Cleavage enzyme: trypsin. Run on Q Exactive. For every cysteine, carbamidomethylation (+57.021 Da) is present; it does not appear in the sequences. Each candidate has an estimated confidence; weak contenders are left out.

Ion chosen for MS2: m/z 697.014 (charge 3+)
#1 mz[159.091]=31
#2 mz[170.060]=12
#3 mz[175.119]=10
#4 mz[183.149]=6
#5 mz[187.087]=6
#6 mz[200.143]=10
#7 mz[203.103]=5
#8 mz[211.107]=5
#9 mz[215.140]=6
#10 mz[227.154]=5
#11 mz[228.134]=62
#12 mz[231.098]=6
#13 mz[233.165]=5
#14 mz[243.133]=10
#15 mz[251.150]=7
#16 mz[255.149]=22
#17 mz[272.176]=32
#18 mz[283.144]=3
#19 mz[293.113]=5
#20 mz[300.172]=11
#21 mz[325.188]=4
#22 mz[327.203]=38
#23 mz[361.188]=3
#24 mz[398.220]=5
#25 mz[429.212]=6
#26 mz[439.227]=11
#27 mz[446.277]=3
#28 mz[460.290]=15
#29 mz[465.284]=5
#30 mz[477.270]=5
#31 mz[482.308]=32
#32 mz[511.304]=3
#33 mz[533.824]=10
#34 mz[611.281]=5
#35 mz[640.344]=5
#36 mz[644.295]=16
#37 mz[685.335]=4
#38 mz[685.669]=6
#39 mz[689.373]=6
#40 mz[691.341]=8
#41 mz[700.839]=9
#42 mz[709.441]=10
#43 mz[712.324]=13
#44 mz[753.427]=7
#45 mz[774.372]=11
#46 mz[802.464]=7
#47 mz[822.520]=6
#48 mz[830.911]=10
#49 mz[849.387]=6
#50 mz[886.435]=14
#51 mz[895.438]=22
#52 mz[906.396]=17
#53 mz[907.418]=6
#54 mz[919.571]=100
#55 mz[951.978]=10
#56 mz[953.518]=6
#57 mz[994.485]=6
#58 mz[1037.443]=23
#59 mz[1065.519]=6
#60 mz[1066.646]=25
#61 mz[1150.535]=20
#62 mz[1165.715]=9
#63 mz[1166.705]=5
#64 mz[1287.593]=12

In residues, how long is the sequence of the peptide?
Number of residues: 17.

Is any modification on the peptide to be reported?
None.

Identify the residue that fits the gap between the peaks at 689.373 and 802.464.
The gap is 113.091, which matches leucine or isoleucine (L/I), residue mass 113.084.

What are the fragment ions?
y1 at 175.119, y3 at 439.227, y5 at 611.281, y6 at 712.324, y7 at 849.387, y8 at 906.396, y9 at 1037.443, y10 at 1150.535, y11 at 1287.593, y11 2+ at 644.295, y12 2+ at 700.839, y13 2+ at 774.372, y14 2+ at 830.911, y15 2+ at 895.438, y16 2+ at 951.978, b2 at 300.172, b3 at 429.212, b5 at 689.373, b6 at 802.464, y15-H2O 2+ at 886.435, a2 at 272.176, p-NH3 3+ at 691.341, FIH internal at 398.220, LFIH internal at 511.304, imm W at 159.091

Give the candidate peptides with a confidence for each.
WLELFIHLMGHTGDYTR
P(correct): 0.99
Further peaks fit a co-eluting peptide: LNVFPINIPPLR, charge 2, m/z 696.92; its peaks: b2 at 228.134, b3 at 327.203, y4 at 482.308, y7 at 822.520, y8 at 919.571, y9 at 1066.646